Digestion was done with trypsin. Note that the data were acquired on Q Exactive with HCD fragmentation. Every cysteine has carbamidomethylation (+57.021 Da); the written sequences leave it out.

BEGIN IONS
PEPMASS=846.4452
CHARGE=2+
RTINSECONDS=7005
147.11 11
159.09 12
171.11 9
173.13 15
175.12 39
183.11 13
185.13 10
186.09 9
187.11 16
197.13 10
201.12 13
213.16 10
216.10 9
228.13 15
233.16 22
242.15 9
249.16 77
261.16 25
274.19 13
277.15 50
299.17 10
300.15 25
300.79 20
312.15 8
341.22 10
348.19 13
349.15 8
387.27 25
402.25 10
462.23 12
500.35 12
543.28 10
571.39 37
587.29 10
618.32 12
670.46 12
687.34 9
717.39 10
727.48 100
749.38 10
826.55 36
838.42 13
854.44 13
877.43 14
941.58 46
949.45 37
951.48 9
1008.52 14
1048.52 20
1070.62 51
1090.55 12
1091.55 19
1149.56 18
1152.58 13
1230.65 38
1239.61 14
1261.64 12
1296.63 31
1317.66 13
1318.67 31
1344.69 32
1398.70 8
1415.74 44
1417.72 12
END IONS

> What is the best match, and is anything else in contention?
LYANCEDVGVAILVR
Estimated confidence: very high, 99%

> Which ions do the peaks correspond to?
175.12 y(1), 274.19 y(2), 387.27 y(3), 500.35 y(4), 571.39 y(5), 670.46 y(6), 727.48 y(7), 826.55 y(8), 941.58 y(9), 1070.62 y(10), 1230.65 y(11), 1344.69 y(12), 1415.74 y(13), 277.15 b(2), 348.19 b(3), 462.23 b(4), 1398.70 y(13)-NH3, 249.16 a(2), 171.11 internal VA, 185.13 internal AI, 186.09 internal AN, 213.16 internal LV, 228.13 internal GVA, 341.22 internal GVAI, 349.15 internal YAN

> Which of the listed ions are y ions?
y1, y2, y3, y4, y5, y6, y7, y8, y9, y10, y11, y12 and y13.

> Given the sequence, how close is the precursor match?
The m/z calculates to 846.4429, so the error is +2.7 ppm.

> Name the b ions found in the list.
b2, b3 and b4.